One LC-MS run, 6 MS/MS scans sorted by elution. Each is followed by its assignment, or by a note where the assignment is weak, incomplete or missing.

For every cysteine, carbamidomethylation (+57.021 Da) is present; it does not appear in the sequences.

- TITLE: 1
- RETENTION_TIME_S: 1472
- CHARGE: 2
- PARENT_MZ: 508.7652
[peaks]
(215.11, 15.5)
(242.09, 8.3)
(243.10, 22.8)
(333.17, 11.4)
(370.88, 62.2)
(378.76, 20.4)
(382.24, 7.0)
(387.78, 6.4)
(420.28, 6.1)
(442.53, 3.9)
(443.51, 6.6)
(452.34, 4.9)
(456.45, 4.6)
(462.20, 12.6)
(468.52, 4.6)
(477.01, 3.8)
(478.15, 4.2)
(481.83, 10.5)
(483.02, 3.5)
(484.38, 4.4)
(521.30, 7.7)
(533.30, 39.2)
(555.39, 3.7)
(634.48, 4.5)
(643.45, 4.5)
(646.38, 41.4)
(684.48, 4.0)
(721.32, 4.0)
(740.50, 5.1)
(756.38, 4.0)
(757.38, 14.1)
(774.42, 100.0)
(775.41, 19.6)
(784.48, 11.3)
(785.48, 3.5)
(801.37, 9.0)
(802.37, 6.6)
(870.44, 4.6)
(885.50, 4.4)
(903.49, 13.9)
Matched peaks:
m/z 333.17: y3
m/z 462.20: y4
m/z 533.30: y5
m/z 646.38: y6
m/z 774.42: y7
m/z 387.78: y7²⁺
m/z 903.49: y8
m/z 452.34: y8²⁺
m/z 243.10: b2
m/z 484.38: b4
m/z 555.39: b5
m/z 684.48: b6
m/z 870.44: b8
m/z 756.38: y7-H2O
m/z 757.38: y7-NH3
m/z 378.76: y7-H2O²⁺
m/z 885.50: y8-H2O
m/z 215.11: a2
m/z 775.41: y7 13C
ID: IQ(deam)QIAEGEK
Probability correct: 0.99
Chemical formula: C43H73N11O17

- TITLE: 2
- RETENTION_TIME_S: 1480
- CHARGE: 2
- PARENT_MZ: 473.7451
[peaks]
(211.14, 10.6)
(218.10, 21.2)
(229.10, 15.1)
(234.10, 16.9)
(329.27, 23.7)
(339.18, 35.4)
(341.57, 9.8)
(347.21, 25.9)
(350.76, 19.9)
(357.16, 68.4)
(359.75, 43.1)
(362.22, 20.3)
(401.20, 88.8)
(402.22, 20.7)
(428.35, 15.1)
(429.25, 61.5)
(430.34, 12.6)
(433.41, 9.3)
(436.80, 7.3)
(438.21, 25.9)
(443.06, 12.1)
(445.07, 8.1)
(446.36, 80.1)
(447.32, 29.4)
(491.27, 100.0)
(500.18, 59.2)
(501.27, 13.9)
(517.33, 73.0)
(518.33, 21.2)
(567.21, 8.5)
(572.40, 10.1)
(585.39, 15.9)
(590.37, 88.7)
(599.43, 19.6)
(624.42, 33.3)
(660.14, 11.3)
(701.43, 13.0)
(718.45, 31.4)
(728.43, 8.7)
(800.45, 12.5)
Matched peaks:
m/z 234.10: y2
m/z 362.22: y3
m/z 491.27: y4
m/z 590.37: y5
m/z 718.45: y6
m/z 359.75: y6²⁺
m/z 229.10: b2
m/z 357.16: b3
m/z 585.39: b5
m/z 211.14: b2-H2O
m/z 339.18: b3-H2O
m/z 438.21: b4-H2O
m/z 567.21: b5-H2O
m/z 329.27: a3
m/z 800.45: b7 or y7-NH3
ID: (fo)-TVQVEQSK
Probability correct: 0.55
Alternatives: T(fo)VQVEQSK (0.30); anything else (0.15)

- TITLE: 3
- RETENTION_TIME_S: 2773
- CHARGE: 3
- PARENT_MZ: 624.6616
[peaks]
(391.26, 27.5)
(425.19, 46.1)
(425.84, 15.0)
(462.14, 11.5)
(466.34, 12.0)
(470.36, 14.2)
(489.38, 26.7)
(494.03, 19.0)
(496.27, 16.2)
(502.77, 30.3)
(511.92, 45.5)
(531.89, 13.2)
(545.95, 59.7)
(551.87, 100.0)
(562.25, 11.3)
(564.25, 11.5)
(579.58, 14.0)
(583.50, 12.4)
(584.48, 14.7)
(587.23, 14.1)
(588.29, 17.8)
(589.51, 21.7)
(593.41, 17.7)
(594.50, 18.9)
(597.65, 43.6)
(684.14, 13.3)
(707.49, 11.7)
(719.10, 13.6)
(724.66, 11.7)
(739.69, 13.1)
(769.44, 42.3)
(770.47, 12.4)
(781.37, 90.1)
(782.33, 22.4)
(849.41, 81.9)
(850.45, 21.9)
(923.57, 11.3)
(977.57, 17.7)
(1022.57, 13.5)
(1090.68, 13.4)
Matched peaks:
m/z 849.41: y7
m/z 551.87: y10²⁺
m/z 470.36: b4
m/z 769.44: b7
m/z 923.57: b9
m/z 462.14: b9²⁺
m/z 1022.57: b10
m/z 511.92: b10²⁺
m/z 588.29: y5-NH3
m/z 719.10: b14-H2O²⁺
m/z 502.77: b10-H2O²⁺ or y9²⁺
m/z 770.47: b7 13C
m/z 850.45: y7 13C
ID: RVDVPTTPGVPM(ox)TSLER isolated at M+1
Probability correct: 0.90
Chemical formula: C79H135N23O27S

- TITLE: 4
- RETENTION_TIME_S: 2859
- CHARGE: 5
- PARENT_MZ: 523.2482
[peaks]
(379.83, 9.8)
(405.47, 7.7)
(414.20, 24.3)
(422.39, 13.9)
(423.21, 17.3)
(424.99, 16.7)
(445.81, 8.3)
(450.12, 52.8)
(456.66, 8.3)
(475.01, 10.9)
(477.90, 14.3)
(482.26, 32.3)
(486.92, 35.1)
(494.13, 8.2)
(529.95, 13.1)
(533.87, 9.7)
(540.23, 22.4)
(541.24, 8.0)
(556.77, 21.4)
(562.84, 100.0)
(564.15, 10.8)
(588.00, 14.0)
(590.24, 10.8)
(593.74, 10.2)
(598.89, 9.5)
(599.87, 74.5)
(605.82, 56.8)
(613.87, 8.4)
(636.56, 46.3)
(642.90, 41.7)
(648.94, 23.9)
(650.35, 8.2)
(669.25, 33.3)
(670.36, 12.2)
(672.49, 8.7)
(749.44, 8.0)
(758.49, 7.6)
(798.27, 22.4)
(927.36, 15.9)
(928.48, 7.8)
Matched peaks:
m/z 636.56: y6
m/z 749.44: y7
m/z 486.92: y13³⁺
m/z 562.84: y15³⁺
m/z 605.82: y16³⁺
m/z 540.23: b4
m/z 669.25: b5
m/z 798.27: b6
m/z 927.36: b7
m/z 529.95: y14³⁺ or b13³⁺
m/z 541.24: b4 13C
m/z 670.36: b5 13C
m/z 928.48: b7 13C
ID: (fo)-HVCDEEEVEGHHTIYIGVHVPK
Probability correct: 0.85
Alternatives: anything else (0.15)
Chemical formula: C114H170N32O37S

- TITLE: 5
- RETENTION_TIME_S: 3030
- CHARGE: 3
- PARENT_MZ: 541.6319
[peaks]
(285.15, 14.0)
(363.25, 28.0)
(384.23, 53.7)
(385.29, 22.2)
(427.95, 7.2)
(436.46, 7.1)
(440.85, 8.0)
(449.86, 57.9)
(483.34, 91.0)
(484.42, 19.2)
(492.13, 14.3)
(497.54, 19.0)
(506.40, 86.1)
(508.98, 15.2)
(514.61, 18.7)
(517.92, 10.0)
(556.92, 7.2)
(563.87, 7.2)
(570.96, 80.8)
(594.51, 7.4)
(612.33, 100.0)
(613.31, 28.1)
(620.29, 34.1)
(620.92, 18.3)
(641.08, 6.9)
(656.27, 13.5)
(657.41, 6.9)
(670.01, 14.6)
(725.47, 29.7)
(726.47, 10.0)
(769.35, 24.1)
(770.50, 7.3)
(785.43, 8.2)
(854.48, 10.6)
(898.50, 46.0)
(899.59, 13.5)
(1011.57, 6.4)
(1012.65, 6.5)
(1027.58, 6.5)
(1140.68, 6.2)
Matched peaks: -
ID: no reliable match

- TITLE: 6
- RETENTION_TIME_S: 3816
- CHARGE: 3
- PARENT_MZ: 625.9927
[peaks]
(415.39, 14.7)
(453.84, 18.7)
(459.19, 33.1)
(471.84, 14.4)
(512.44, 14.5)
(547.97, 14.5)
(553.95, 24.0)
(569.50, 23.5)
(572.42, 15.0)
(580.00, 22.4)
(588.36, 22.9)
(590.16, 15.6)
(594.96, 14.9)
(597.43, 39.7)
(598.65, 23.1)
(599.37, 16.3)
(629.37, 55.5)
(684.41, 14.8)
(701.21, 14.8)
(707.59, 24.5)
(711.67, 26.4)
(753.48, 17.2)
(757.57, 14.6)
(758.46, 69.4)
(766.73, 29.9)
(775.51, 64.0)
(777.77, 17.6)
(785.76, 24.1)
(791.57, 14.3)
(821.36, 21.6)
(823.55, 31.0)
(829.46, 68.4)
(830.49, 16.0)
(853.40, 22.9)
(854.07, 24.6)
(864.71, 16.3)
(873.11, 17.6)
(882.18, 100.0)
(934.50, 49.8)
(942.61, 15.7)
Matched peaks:
m/z 459.19: y3
m/z 572.42: y4
m/z 629.37: y5
m/z 758.46: y6
m/z 829.46: y7
m/z 415.39: y7²⁺
m/z 942.61: y8
m/z 471.84: y8²⁺
m/z 711.67: y12²⁺
m/z 775.51: y13²⁺
m/z 853.40: y15²⁺
m/z 882.18: y16²⁺
m/z 821.36: b8
m/z 934.50: b9
m/z 830.49: y7 13C
ID: IGGVQQDTILAEGLHFR and a sodium ion in place of a proton (+21.982 Da), position not fixed by the fragments
Probability correct: 0.90

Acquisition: Organisms in this study: Mus musculus and Rattus norvegicus. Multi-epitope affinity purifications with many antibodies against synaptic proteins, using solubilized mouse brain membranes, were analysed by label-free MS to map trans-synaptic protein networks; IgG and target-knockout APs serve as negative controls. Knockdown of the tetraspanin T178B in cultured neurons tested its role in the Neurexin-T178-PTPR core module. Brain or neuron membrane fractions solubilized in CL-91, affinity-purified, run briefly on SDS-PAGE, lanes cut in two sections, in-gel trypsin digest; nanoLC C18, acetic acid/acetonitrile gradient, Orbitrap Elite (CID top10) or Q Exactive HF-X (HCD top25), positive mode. Conditions of this sample: material: brain membrane fraction; treatment: affinity purification with anti-TAFA2; method: Orbitrap Elite, CID top10. Peptides were produced with trypsin as the protease. Fragmentation was carried out by CID. Fragment tolerance: 0.5 m/z.